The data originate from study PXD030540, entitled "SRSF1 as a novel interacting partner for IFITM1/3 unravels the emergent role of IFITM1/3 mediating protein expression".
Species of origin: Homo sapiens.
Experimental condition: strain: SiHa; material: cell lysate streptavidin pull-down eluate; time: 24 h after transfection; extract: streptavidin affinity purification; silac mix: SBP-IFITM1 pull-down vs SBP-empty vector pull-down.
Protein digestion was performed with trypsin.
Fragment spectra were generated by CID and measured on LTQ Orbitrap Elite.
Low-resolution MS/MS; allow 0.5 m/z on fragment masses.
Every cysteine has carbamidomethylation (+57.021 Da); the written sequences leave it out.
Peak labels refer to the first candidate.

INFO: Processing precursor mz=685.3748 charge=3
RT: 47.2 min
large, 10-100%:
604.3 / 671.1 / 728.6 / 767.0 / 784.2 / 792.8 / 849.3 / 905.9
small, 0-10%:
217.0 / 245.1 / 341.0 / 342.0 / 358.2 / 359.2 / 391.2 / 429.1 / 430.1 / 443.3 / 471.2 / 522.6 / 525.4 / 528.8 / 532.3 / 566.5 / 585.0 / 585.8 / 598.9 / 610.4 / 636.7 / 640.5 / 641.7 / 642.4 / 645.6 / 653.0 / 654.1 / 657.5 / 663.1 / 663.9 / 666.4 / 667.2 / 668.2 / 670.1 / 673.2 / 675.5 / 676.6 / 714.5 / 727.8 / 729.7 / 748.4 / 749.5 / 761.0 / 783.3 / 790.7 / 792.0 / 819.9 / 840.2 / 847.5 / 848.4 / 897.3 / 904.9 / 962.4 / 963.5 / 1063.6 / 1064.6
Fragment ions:
905.9	y_16++
792.8	y_14++
849.3	y_15++
728.6	y_13++
784.2	y_14-NH3++
671.1	y_12++
604.3	y_16+++
358.2	b_3
217.0	a_2
245.1	b_2
598.9	y_10++
471.2	b_4
642.4	y_11++
359.2	b_3 isotope
Peptide candidates: {"MILIQDGSQNTNVDK[Label:13C(6)]PLR[Label:13C(6)]": 0.99}
Molecular formula: C74[13C]12H148N26O29S | Calculated monoisotopic mass: 2053.1029 Da | Intensity explained: 68% | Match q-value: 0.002 | Protein: Far upstream element-binding protein 2 (KHSRP, Q92945) | Species: Homo sapiens | Observed mass: 2053.103 Da | Order taken from the database: M1-I2, Q9-R18